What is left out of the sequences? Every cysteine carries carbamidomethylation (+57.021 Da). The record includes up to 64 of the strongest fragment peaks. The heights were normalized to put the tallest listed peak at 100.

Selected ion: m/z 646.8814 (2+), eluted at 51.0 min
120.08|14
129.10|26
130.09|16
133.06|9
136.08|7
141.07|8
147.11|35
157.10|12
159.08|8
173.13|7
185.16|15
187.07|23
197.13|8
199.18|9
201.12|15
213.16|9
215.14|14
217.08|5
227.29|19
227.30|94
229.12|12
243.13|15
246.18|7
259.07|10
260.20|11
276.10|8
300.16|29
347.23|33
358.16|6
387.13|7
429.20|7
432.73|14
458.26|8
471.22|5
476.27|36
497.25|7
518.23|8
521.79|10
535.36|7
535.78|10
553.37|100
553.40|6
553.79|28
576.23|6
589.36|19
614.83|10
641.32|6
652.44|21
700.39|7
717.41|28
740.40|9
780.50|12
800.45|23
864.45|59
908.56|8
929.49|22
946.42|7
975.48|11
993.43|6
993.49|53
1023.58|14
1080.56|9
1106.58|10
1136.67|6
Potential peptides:
1. GVLDQQVPPLVK: 0.99
Error: -1.3 ppm | Intensity explained: 26% | Bonds covered: 8 of 11 | Protein: Hereditary hemochromatosis protein (HFE, Q30201) | Measured neutral mass: 1291.748 Da | Residues the ladder does not order: G1-V2, P8-L10
Identified fragments: [(129.10, "a2"), (130.09, "y1-NH3"), (147.11, "y1"), (157.10, "b2"), (246.18, "y2"), (471.22, "DQQV internal"), (553.37, "y5"), (641.32, "b6"), (652.44, "y6"), (740.40, "b7"), (780.50, "y7"), (908.56, "y8"), (1023.58, "y9"), (1136.67, "y10")]
Likely co-fragmented peptide: ADLEM(ox)QIESLK, 2+, precursor 646.82. Ions: b2 187.07, y2 260.20, b3 300.16, y3 347.23, b4 429.20, y4 476.27, b5 576.23, y5 589.36, y6 717.41, y7 864.45, b8 946.42, y8 993.49, y9 1106.58

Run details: Sample: Homo sapiens. Peptides were produced with trypsin as the protease. Fragmentation: HCD; instrument: Orbitrap Exploris 480.